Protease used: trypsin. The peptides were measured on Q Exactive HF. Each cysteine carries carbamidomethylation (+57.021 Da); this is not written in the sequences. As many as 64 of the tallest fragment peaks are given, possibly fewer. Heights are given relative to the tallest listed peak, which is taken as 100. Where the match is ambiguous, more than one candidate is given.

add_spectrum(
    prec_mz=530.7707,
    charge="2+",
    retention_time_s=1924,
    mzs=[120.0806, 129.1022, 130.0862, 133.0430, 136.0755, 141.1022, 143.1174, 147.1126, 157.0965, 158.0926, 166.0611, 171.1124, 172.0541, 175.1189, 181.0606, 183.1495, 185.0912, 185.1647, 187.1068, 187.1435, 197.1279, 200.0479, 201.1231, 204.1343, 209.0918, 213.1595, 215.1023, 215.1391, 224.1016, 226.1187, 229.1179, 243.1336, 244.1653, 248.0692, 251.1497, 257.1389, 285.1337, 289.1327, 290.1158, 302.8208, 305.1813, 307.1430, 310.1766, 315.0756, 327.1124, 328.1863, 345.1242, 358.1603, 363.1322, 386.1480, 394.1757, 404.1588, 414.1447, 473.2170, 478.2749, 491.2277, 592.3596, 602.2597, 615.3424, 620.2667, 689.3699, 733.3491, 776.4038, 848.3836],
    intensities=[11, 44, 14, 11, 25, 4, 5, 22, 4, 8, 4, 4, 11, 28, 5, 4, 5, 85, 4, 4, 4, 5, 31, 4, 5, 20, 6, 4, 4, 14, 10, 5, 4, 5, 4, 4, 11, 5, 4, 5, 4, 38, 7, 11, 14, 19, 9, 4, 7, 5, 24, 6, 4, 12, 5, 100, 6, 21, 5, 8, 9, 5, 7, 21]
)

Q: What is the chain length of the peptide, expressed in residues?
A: Length: 9 residues.

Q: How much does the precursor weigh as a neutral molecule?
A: First m/z − 1.00728, then × 2: 1059.527 Da.

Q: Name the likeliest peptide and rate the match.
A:
1. LVDIEPSCK, probability 99%

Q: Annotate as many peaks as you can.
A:
- y1 +K, 147.1126
- y2 +C, 307.1430
- y3 +S, 394.1757
- y4 +P, 491.2277
- y5 +E, 620.2667
- y6 +I, 733.3491
- y7 +D, 848.3836
- b2 +LV, 213.1595
- b3 +D, 328.1863
- y1-H2O, 129.1022
- y1-NH3, 130.0862
- y2-H2O, 289.1327
- y2-NH3, 290.1158
- y4-H2O, 473.2170
- y5-H2O, 602.2597
- b3-H2O, 310.1766
- a2, 185.1647
- PS-CO internal, 157.0965
- PS internal, 185.0912
- VD-CO internal, 187.1068
- DI-CO internal, 201.1231
- VD internal, 215.1023
- IE-CO internal, 215.1391
- DI internal, 229.1179
- IE internal, 243.1336
- SC internal, 248.0692
- PSC-H2O internal, 327.1124
- PSC internal, 345.1242
- DIE internal, 358.1603
- immonium C(cam), 133.0430

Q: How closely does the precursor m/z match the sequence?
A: m/z calculated: 530.7708. Resulting error: -0.2 ppm.

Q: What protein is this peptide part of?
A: Phage protein (PMI3495, B4F2R1, Proteus mirabilis), residues 39 to 47.

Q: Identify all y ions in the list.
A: y1, y2, y3, y4, y5, y6 and y7.